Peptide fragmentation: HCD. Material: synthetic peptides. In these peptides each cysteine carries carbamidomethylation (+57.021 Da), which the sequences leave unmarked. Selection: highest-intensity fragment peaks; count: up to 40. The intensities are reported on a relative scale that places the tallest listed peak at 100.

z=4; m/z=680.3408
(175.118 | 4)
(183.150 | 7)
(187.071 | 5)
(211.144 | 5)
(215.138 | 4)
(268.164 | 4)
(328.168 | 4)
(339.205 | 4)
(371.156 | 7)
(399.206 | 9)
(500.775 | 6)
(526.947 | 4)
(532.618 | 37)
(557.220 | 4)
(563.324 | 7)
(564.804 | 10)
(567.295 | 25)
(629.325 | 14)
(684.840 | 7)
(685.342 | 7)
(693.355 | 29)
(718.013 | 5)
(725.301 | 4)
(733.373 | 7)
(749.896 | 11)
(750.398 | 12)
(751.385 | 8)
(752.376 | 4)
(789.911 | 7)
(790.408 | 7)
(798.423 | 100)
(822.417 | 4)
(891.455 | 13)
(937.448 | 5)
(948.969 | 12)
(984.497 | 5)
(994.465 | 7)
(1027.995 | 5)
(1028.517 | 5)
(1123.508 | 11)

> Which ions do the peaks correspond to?
y_1 at 175.12 | y_9^2+ at 500.78 | y_10^2+ at 564.80 | y_11^2+ at 629.33 | y_12^2+ at 693.36 | y_13^2+ at 749.90 | y_14^2+ at 798.42 | y_14^3+ at 532.62 | y_16^2+ at 891.46 | y_17^2+ at 948.97 | y_19^2+ at 1028.00 | b_3 at 328.17 | b_4 at 399.21 | b_6 at 567.30 | b_8 at 751.39 | b_9 at 822.42 | b_10 at 937.45 | b_11 at 994.47 | b_12 at 1123.51 | y_12-17^2+ at 684.84 | y_14-17^2+ at 789.91 | b_8-18 at 733.37 | int PL-28 at 183.15 | int AD at 187.07 | int PL at 211.14 | int PVA at 268.16 | int PLQ at 339.21 | int PSAD at 371.16 | int PSADGE at 557.22 | y_12-17^2+ 13C at 685.34 | y_13^2+ 13C at 750.40 | y_14-17^2+ 13C at 790.41

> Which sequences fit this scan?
{"MPVAPAPSADGEPLQEQGGGLFHRTR": 0.98}

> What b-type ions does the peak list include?
b3, b4, b6, b8, b9, b10, b11 and b12.

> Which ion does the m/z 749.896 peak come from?
m/z 749.896 is identified as y_13^2+, representing the last 13 residues (LQEQGGGLFHRTR), charge 2+.

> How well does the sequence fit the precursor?
By calculation the m/z is 680.3409, which means an error of -0.1 ppm.